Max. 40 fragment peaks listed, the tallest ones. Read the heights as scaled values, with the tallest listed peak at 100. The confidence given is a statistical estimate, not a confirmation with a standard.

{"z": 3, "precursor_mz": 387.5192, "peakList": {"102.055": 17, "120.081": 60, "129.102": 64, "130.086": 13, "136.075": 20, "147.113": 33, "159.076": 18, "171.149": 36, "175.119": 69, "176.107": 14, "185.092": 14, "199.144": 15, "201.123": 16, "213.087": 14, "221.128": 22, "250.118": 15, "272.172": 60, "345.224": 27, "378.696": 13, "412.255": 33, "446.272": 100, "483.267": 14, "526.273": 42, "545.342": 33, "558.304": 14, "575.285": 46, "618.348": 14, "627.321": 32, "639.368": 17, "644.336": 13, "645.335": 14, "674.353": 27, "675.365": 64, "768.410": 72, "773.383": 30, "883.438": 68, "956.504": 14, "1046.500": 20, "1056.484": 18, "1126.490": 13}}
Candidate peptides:
  NYDERPPGGR	very strong, 99%
PTMs: none
Precursor error: -1.1 ppm
Share of listed intensity explained: 25%
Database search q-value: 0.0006
Residues whose order the peaks leave open: P6-G9
Matched peaks:
  102.055 imm E
  136.075 imm Y
  175.119 y1
  250.118 a2
  483.267 y5
  639.368 y6
  768.410 y7
  883.438 y8
  1046.500 y9

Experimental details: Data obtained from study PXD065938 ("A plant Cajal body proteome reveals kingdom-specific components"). Taxonomy: Nicotiana benthamiana. Recorded for this sample: material: leaf nuclear fractions and isolated Cajal bodies; extract: fluorescence-activated sorted nuclei and particles, crosslink reversed; method: label-free, Orbitrap Exploris 480, top20 HCD; pooled peak list. Proteins were proteolysed with trypsin. The software merged each recognised isotope cluster into one peak at charge 1.